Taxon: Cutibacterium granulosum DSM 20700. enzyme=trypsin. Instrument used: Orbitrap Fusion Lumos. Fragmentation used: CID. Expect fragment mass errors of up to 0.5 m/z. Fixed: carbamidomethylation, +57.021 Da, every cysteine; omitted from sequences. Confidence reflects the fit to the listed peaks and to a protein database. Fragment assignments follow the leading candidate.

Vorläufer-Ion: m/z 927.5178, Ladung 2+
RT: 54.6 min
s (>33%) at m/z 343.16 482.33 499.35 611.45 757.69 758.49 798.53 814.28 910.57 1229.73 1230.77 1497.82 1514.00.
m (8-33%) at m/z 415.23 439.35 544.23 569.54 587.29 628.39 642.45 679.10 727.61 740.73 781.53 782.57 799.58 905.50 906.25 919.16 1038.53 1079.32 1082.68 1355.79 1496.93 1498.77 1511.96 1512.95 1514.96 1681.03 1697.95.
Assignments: 343.16 (y3+), 482.33 (y4-NH3+), 499.35 (y4+), 628.39 (y5+), 727.61 (y6+), 757.69 (y14++), 798.53 (y7+), 799.58 (y7+ isotope), 814.28 (y15++), 910.57 (b9-NH3+ or y8-NH3+), 1038.53 (b10-H2O+), 1355.79 (b13+), 1511.96 (b14+), 1514.00 (y14+), 1514.96 (y14+ isotope)
Match: VQLPGLFTAEAVERPAR
ID confidence: 0.90
Mods: none
Molecular formula: C83H136N24O24
Precursor mass error: +2.8 ppm
Share of listed intensity explained: 49%
Bonds covered: 7 of 16
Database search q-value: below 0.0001
Source protein: DNA-binding protein HU (H641_07015, U1EWB4)
Position in protein: 42-58
Species: Cutibacterium granulosum